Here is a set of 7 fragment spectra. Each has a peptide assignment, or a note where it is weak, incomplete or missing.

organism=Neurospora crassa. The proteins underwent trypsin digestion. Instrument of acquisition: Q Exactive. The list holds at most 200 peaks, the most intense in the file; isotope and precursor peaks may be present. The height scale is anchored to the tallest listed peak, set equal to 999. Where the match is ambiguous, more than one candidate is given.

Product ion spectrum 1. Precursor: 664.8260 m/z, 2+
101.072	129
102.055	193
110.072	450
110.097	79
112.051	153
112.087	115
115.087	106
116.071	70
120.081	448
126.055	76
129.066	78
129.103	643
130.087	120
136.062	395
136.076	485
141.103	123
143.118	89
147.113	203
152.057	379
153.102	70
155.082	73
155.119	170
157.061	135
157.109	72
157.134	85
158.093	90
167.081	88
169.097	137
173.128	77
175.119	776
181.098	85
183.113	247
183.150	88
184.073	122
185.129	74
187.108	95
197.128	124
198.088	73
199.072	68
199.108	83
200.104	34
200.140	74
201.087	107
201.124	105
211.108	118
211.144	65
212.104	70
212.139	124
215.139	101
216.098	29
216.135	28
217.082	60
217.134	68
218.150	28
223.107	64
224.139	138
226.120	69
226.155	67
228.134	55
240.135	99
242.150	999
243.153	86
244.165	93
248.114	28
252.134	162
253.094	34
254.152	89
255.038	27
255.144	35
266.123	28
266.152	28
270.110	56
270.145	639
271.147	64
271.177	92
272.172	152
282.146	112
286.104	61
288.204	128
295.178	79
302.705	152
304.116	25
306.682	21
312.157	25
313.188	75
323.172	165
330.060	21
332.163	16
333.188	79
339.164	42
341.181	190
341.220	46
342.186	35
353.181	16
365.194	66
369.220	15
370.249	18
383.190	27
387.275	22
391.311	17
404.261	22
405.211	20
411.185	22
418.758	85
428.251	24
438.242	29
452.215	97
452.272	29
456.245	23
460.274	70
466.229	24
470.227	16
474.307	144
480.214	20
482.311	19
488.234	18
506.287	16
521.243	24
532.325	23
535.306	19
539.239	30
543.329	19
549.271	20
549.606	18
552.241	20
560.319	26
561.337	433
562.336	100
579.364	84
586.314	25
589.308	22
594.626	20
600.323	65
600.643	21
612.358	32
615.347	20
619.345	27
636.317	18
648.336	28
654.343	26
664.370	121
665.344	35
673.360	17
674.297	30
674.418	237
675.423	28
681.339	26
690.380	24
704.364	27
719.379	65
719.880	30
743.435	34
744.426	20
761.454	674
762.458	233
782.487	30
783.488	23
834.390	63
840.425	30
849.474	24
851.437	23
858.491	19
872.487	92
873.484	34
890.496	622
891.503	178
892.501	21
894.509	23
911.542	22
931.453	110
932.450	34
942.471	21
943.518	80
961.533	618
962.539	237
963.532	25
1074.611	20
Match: SS[+79.9663]LAESLSSVLR - 0.80; or S[+79.9663]SLAESLSSVLR - 0.15
The doubt is over which residue is modified.
Fragment ions (first sequence): 175.119 y1; 288.204 y2; 387.275 y3; 474.307 y4; 561.337 y5; 674.418 y6; 761.454 y7; 890.496 y8; 961.533 y9; 1074.611 y10; 255.038 b2; 157.109 y1-H2O; 158.093 y1-NH3; 271.177 y2-NH3; 370.249 y3-NH3; 543.329 y5-H2O; 744.426 y7-NH3; 872.487 y8-H2O; 943.518 y9-H2O; 157.061 b2-H3PO4; 270.145 b3-H3PO4; 341.181 b4-H3PO4; 470.227 b5-H3PO4; 102.055 imm. E; 112.087 imm. R-NH3; 271.147 b3-H3PO4 M+1; 342.186 b4-H3PO4 M+1; 562.336 y5 M+1; 675.423 y6 M+1; 762.458 y7 M+1; 873.484 y8-H2O M+1; 891.503 y8 M+1; 892.501 y8 M+2; 962.539 y9 M+1

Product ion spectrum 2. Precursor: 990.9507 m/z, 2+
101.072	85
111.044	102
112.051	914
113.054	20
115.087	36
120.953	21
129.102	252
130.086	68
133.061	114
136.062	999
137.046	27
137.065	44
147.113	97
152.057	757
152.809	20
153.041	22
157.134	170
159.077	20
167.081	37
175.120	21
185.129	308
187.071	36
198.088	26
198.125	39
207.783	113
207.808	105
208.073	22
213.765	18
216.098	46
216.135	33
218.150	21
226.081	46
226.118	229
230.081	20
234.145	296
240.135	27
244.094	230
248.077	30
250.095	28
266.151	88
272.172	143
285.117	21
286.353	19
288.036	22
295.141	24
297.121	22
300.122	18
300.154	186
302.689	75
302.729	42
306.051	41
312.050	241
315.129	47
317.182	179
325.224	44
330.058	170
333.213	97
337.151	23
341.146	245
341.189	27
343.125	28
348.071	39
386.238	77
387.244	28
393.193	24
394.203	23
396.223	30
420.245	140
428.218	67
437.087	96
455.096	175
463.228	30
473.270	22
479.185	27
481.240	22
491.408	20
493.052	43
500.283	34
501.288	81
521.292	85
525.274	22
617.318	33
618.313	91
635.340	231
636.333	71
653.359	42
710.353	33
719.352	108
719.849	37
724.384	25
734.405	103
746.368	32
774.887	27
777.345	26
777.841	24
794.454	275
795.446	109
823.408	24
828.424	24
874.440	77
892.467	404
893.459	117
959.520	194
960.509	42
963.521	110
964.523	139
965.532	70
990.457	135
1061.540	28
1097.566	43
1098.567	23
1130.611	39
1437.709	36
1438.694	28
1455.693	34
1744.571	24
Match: LADQPQDSS[+79.9663]PQVNTSVSK - 0.60; or LADQPQDS[+79.9663]SPQVNTSVSK - 0.40
The doubt is over which residue is modified.
Fragment ions (first sequence): 147.113 y1; 234.145 y2; 333.213 y3; 420.245 y4; 521.292 y5; 635.340 y6; 734.405 y7; 959.520 y9; 777.345 y14++; 185.129 b2; 300.154 b3; 428.218 b4; 525.274 b5; 129.102 y1-H2O; 130.086 y1-NH3; 216.135 y2-H2O; 617.318 y6-H2O; 618.313 y6-NH3; 1455.693 y14-H3PO4; 157.134 a2; 315.129 internal ADQ; 341.146 internal DQP; 101.072 imm. Q; 777.841 y14++ M+1

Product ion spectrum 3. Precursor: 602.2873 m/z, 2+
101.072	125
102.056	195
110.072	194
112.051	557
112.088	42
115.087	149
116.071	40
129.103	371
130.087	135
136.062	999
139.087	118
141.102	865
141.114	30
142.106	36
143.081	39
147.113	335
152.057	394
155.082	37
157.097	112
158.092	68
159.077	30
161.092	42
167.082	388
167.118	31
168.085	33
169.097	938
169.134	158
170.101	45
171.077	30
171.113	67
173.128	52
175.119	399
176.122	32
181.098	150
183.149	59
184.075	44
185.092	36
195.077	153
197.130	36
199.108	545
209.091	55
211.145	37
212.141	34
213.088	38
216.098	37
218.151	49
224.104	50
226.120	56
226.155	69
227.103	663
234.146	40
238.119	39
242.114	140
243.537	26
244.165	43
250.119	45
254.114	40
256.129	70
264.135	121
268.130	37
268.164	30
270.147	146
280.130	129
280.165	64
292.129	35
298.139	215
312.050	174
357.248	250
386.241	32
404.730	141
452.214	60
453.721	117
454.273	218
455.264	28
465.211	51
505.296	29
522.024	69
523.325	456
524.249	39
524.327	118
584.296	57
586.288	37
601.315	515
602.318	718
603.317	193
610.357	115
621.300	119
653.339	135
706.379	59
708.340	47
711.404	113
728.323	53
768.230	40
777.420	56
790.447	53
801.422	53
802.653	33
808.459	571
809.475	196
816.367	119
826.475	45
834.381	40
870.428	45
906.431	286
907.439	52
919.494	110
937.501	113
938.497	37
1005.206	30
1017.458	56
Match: APEPTSPS[+79.9663]PIK - 0.98
Fragment ions: 147.113 y1; 357.248 y3; 524.249 y4; 621.300 y5; 708.340 y6; 906.431 y8; 453.721 y8++; 169.097 b2; 298.139 b3; 129.103 y1-H2O; 130.087 y1-NH3; 523.325 y5-H3PO4; 610.357 y6-H3PO4; 711.404 y7-H3PO4; 808.459 y8-H3PO4; 404.730 y8-H3PO4++; 937.501 y9-H3PO4; 1017.458 y9-H2O; 280.130 b3-H2O; 141.102 a2; 270.147 a3; 102.056 imm. E; 142.106 a2 M+1; 170.101 b2 M+1; 524.327 y5-H3PO4 M+1; 907.439 y8 M+1; 938.497 y9-H3PO4 M+1

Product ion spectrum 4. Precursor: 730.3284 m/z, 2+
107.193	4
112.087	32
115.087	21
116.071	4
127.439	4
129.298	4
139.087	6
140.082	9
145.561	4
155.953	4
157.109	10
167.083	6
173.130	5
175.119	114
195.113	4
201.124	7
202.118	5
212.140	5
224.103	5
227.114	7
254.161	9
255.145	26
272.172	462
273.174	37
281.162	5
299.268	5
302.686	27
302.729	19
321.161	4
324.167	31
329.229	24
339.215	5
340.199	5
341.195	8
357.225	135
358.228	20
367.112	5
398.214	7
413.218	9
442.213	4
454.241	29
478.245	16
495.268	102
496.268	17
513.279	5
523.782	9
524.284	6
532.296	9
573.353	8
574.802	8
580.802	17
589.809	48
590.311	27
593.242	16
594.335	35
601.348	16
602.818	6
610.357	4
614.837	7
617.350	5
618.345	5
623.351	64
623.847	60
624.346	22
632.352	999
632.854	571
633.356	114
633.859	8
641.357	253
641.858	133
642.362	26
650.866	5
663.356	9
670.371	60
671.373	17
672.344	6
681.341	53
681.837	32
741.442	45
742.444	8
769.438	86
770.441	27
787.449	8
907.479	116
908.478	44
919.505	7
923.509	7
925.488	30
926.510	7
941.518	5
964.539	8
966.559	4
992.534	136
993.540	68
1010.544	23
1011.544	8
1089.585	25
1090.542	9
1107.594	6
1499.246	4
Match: ISRPFS[+79.9663]VPGS[+79.9663]PR - 0.95; or IS[+79.9663]RPFSVPGS[+79.9663]PR - 0.05
The doubt is over which residue is modified.
Fragment ions (first sequence): 175.119 y1; 272.172 y2; 593.242 y5; 201.124 b2; 357.225 b3; 601.348 b5; 157.109 y1-H2O; 254.161 y2-H2O; 255.145 y2-NH3; 341.195 y3-H3PO4; 398.214 y4-H3PO4; 495.268 y5-H3PO4; 594.335 y6-H3PO4; 339.215 b3-H2O; 340.199 b3-NH3; 670.371 b6-H3PO4; 769.438 b7-H3PO4; 923.509 b9-H3PO4; 173.130 a2; 329.229 a3; 573.353 a5; 681.341 p-H3PO4++; 112.087 imm. R-NH3; 273.174 y2 M+1; 358.228 b3 M+1; 496.268 y5-H3PO4 M+1; 671.373 b6-H3PO4 M+1; 681.837 p-H3PO4++ M+1; 770.441 b7-H3PO4 M+1

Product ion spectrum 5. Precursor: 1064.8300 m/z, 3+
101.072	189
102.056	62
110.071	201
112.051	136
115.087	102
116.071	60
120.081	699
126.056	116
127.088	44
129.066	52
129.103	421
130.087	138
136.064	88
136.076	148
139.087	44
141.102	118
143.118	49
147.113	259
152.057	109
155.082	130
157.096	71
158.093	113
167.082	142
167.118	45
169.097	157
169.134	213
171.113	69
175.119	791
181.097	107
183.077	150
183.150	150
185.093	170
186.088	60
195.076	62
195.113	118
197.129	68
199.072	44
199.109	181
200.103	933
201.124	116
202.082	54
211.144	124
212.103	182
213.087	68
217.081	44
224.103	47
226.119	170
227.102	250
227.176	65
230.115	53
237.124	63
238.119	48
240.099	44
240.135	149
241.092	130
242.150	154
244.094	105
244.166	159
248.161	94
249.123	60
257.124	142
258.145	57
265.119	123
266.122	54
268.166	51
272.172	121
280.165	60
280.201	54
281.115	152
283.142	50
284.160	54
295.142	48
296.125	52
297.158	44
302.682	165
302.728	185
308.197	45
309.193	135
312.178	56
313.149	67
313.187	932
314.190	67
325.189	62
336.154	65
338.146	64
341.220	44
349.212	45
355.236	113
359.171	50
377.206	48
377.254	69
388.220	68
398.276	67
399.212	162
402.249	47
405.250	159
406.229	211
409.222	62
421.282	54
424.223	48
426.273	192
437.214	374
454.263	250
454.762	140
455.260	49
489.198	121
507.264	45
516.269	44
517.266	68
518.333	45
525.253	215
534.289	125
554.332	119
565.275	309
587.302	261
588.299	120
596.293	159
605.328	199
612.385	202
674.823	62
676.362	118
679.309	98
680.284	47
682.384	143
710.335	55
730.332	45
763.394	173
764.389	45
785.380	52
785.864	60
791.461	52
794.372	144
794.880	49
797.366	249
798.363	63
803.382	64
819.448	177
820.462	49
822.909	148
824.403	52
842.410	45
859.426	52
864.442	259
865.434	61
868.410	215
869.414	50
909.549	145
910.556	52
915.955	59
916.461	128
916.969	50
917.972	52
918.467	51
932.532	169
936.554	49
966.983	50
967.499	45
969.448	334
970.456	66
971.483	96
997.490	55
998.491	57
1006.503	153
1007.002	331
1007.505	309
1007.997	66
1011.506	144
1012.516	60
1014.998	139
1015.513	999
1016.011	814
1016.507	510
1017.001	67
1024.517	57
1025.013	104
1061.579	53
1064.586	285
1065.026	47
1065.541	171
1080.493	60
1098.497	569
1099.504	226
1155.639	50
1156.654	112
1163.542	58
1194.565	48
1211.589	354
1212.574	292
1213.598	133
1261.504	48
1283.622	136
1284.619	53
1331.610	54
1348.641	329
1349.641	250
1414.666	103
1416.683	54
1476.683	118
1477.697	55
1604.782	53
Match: GGGS[+79.9663]PVQGGQGQGGGPPPLLMANSFTSAAQGTTK - 0.90
Fragment ions: 147.113 y1; 248.161 y2; 349.212 y3; 406.229 y4; 534.289 y5; 605.328 y6; 676.362 y7; 763.394 y8; 864.442 y9; 1011.506 y10; 1212.574 y12; 1283.622 y13; 1414.666 y14; 917.972 y18++; 1261.504 b15; 129.103 y1-H2O; 130.087 y1-NH3; 116.071 y2-NH3++; 388.220 y4-H2O; 517.266 y5-NH3; 1194.565 y12-H2O; 1014.998 y21-NH3++; 241.092 b4-H3PO4; 338.146 b5-H3PO4; 437.214 b6-H3PO4; 565.275 b7-H3PO4; 679.309 b9-H3PO4; 212.103 internal GGP; 230.115 internal SAA; 257.124 internal AQG; 308.197 internal PPL; 325.189 internal PVQ; 336.154 internal SFT; 405.250 internal PPPL; 421.282 internal PPLL; 518.333 internal PPPLL; 101.072 imm. Q; 120.081 imm. F; 918.467 y18++ M+1; 1012.516 y10 M+1; 1284.619 y13 M+1

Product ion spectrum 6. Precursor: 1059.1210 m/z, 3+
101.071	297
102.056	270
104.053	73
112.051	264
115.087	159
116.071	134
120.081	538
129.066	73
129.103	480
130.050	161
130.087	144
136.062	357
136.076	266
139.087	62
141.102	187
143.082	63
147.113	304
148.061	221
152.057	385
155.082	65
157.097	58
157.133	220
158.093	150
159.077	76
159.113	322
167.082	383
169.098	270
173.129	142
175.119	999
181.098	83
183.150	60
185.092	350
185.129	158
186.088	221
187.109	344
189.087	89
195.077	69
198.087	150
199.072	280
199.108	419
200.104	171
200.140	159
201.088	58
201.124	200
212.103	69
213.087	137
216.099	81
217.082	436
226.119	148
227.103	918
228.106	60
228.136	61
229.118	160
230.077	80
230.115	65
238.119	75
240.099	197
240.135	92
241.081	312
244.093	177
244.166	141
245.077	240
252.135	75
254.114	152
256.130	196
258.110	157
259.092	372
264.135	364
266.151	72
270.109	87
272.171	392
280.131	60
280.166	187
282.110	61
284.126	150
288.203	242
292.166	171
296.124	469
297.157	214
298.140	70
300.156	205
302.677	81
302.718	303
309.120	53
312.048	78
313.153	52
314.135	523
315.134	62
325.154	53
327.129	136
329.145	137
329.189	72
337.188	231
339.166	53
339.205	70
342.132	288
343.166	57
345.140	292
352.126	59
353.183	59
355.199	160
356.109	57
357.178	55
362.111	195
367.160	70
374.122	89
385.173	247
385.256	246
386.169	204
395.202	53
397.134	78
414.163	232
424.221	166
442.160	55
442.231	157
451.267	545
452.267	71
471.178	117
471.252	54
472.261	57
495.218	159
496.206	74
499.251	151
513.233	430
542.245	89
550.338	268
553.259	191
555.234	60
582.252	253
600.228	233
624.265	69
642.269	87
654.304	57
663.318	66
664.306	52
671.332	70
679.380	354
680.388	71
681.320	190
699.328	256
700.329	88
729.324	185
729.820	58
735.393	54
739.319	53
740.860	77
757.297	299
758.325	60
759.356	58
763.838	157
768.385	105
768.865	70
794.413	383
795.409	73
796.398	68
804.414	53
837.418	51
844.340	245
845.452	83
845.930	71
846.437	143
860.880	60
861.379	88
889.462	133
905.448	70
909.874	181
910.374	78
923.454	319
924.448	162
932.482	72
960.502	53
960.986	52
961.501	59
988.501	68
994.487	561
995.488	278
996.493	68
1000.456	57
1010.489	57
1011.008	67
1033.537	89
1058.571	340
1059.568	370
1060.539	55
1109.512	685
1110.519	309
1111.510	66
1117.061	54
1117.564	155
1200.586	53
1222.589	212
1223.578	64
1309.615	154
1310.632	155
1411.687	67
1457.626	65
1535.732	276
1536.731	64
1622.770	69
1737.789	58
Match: SVS[+79.9663]EQSVPESAQEDSPESLDAEDEVYIR - 0.40; or SVSEQS[+79.9663]VPESAQEDSPESLDAEDEVYIR - 0.25; or S[+79.9663]VSEQSVPESAQEDSPESLDAEDEVYIR - 0.20; or SVSEQSVPESAQEDS[+79.9663]PESLDAEDEVYIR - 0.10
The doubt is over which residue is modified.
Fragment ions (first sequence): 175.119 y1; 288.203 y2; 451.267 y3; 550.338 y4; 679.380 y5; 794.413 y6; 923.454 y7; 994.487 y8; 1109.512 y9; 1222.589 y10; 1309.615 y11; 1535.732 y13; 1622.770 y14; 1737.789 y15; 187.109 b2; 158.093 y1-NH3; 905.448 y7-H2O; 759.356 y13-H2O++; 860.880 y15-NH3++; 169.098 b2-H2O; 256.130 b3-H3PO4; 385.173 b4-H3PO4; 513.233 b5-H3PO4; 699.328 b7-H3PO4; 796.398 b8-H3PO4; 159.113 a2; 296.124 internal PES-H2O; 300.156 internal LDA; 314.135 internal PES; 327.129 internal EQS-H2O; 329.145 internal AQE; 345.140 internal EQS; 356.109 internal EDE-H2O; 374.122 internal EDE; 542.245 internal PESLD; 101.071 imm. Q; 102.056 imm. E; 136.076 imm. Y; 452.267 y3 M+1; 680.388 y5 M+1; 700.329 b7-H3PO4 M+1; 861.379 y15-NH3++ M+1; 995.488 y8 M+1; 996.493 y8 M+2; 1110.519 y9 M+1; 1536.731 y13 M+1

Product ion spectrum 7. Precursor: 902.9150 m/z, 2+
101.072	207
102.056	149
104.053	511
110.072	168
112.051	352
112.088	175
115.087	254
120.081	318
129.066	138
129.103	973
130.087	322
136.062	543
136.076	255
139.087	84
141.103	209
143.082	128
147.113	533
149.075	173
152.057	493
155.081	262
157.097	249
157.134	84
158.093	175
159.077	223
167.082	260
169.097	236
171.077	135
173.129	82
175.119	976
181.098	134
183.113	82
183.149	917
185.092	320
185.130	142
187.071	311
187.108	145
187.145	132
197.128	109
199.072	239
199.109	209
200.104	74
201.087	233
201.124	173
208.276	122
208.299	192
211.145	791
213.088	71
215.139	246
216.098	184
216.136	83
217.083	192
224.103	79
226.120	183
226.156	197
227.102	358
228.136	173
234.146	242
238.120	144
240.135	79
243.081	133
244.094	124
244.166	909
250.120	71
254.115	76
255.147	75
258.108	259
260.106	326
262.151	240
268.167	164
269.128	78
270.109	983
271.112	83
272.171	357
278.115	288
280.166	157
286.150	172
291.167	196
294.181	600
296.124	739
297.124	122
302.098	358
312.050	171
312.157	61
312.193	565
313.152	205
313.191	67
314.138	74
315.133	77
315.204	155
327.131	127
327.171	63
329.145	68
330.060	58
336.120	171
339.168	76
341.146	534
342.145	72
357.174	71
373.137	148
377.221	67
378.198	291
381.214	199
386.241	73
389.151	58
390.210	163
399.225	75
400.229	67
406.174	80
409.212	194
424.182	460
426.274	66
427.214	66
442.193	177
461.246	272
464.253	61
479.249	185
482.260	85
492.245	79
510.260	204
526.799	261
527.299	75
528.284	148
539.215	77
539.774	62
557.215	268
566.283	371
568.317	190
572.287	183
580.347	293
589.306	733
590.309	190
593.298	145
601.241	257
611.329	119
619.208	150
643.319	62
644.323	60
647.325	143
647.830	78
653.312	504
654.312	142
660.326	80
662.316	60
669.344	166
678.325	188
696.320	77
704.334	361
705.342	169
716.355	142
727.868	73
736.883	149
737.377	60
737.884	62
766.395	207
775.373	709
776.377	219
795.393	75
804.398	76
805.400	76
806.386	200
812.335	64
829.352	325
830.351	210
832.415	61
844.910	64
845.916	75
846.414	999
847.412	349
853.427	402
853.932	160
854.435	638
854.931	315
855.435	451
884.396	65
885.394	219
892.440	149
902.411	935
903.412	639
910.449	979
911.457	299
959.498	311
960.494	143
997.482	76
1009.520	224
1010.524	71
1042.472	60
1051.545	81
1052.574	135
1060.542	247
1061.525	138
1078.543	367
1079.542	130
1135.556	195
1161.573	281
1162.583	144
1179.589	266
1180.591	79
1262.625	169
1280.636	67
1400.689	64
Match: ESPLTTS[+79.9663]VGSLSSTSGSK - 0.90; or ESPLTT[+79.9663]SVGSLSSTSGSK - 0.05
The doubt is over which residue is modified.
Fragment ions (first sequence): 147.113 y1; 234.146 y2; 291.167 y3; 378.198 y4; 479.249 y5; 566.283 y6; 653.312 y7; 766.395 y8; 853.427 y9; 910.449 y10; 1009.520 y11; 217.083 b2; 314.138 b3; 129.103 y1-H2O; 130.087 y1-NH3; 216.136 y2-H2O; 892.440 y10-H2O; 1078.543 y12-H3PO4; 539.774 y12-H3PO4++; 1179.589 y13-H3PO4; 1280.636 y14-H3PO4; 199.072 b2-H2O; 296.124 b3-H2O; 409.212 b4-H2O; 510.260 b5-H2O; 854.435 b9-H3PO4; 102.056 a1; 294.181 internal PLT-H2O; 312.193 internal PLT; 399.225 internal SPLT; 297.124 b3-H2O M+1; 654.312 y7 M+1; 855.435 b9-H3PO4 M+1; 911.457 y10 M+1; 1010.524 y11 M+1; 1079.542 y12-H3PO4 M+1; 1180.591 y13-H3PO4 M+1